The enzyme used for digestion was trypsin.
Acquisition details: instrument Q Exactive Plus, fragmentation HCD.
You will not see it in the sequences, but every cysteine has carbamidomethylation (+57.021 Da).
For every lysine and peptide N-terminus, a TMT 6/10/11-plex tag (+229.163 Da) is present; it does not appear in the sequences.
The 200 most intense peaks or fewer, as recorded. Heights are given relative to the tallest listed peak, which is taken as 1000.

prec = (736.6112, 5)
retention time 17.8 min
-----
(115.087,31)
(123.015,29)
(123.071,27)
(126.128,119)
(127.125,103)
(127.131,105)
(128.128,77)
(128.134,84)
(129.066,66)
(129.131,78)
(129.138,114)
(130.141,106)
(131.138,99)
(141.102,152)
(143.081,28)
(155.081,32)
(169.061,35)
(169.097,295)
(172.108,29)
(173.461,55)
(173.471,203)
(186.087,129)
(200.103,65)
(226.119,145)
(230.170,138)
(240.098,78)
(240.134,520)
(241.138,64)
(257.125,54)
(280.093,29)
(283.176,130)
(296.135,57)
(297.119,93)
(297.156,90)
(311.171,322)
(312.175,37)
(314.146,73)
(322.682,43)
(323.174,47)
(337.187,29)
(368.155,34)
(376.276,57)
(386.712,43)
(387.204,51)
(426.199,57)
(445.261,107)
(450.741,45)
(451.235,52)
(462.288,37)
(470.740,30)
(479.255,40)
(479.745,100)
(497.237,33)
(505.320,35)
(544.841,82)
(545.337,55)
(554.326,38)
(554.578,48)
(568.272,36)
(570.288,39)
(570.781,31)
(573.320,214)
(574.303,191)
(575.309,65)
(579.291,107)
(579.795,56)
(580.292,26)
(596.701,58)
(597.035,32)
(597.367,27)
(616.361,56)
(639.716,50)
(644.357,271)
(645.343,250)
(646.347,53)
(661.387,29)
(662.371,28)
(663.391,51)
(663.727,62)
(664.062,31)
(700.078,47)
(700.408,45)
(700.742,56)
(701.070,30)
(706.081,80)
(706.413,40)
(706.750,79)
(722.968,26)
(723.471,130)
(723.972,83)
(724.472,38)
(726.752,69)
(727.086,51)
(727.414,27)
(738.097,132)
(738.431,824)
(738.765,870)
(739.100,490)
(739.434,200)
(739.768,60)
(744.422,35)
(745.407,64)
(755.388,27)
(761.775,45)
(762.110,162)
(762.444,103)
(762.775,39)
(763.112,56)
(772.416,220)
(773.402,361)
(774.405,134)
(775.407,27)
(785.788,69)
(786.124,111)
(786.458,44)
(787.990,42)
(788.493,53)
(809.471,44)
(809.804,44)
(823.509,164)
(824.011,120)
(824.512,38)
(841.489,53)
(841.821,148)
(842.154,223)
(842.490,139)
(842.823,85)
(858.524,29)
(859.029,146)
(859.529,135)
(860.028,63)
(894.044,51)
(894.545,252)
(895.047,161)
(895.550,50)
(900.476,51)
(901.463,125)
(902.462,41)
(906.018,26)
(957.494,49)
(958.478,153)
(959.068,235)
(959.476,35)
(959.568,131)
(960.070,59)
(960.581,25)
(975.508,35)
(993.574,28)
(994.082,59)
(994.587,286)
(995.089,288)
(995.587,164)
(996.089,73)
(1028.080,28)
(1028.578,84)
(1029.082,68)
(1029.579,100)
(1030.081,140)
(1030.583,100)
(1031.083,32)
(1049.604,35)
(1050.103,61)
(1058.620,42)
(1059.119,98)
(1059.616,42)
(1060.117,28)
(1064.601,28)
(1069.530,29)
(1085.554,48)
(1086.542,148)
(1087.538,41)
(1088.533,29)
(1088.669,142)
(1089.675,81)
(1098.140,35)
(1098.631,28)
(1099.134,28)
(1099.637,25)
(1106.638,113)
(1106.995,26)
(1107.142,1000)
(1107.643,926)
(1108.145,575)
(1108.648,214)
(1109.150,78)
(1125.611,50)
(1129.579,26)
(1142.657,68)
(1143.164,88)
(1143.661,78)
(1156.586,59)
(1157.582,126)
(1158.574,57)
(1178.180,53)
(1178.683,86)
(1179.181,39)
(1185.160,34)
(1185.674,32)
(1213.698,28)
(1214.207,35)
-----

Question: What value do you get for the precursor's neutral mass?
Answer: Neutral mass: 3678.020 Da; formula: (m/z − 1.00728) × 5.

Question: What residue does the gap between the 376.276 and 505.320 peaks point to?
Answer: Taking the difference yields 129.044, in agreement with glutamate (E), residue mass 129.043.

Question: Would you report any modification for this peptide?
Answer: No reportable modification.

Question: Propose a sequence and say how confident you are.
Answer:
  SQQAQQGQAPAAAPQAEAAAEKPKEEK: 0.99

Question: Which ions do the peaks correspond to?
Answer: internal AA-CO (115.087); reporter (126.128); reporter (127.125); reporter (127.131); reporter (128.128); reporter (128.134); reporter (129.131); reporter (129.138); reporter (130.141); reporter (131.138); internal AP-CO (141.102); internal AA (143.081); internal AP (169.097); internal QA-CO (172.108); internal QG (186.087); internal QA (200.103); internal PQ (226.119); intact tag (230.170); internal APA (240.134); internal APA 13C (241.138); internal QQ (257.125); internal QAP (297.156); internal APAA (311.171); internal APAA 13C (312.175); internal QQG (314.146); y1 (376.276); internal PQAE (426.199); b2 (445.261); internal PQAEA (497.237); y2 (505.320); y5++ (544.841); y5++ 13C (545.337); internal PQAEAA (568.272); b3 (573.320); y10+++ (596.701); y10+++ 13C (597.035); y10+++ 13C2 (597.367); a4 (616.361); y11+++ (639.716); b4 (644.357); y12+++ (663.391); y12+++ 13C (663.727); y12+++ 13C2 (664.062); y13+++ (706.081); y13+++ 13C (706.413); y13+++ 13C2 (706.750); y6++ (723.471); y6++ 13C (723.972); y6++ 13C2 (724.472); y14+++ (738.431); y14+++ 13C (738.765); y14+++ 13C2 (739.100); y14+++ 13C3 (739.434); a5 (744.422); b5-NH3 (755.388); y15+++ (762.110); y15+++ 13C (762.444); y15+++ 13C2 (762.775); y15+++ 13C3 (763.112); b5 (772.416); y16+++ (785.788); y16+++ 13C (786.124); y16+++ 13C2 (786.458); y7++ (787.990); y7++ 13C (788.493); y17+++ (809.471); y17+++ 13C (809.804); y8++ (823.509); y8++ 13C (824.011); y8++ 13C2 (824.512); y18+++ (841.821); y18+++ 13C (842.154); y18+++ 13C2 (842.490); y18+++ 13C3 (842.823); y9++ (859.029); y9++ 13C (859.529); y9++ 13C2 (860.028); y10++ (894.545); y10++ 13C (895.047); y10++ 13C2 (895.550); b6 (900.476); b7 (957.494); y11++ (959.068); y11++ 13C (959.568); y11++ 13C2 (960.070); y12++ (994.587); y12++ 13C (995.089); y12++ 13C2 (995.587); y12++ 13C3 (996.089); y13-H2O++ (1049.604); y13-NH3++ (1050.103); y13++ (1058.620); y13++ 13C (1059.119); y13++ 13C2 (1059.616); y13++ 13C3 (1060.117); b8 (1085.554); y5 (1088.669); y5 13C (1089.675); y14-H2O++ (1098.140); y14++ (1107.142); y14++ 13C (1107.643); y14++ 13C2 (1108.145); y14++ 13C3 (1108.648); y15++ (1142.657); y15++ 13C (1143.164); y15++ 13C2 (1143.661); b9 (1156.586); y16++ (1178.180); y16++ 13C (1178.683); y16++ 13C2 (1179.181); y17++ (1213.698); y17++ 13C (1214.207)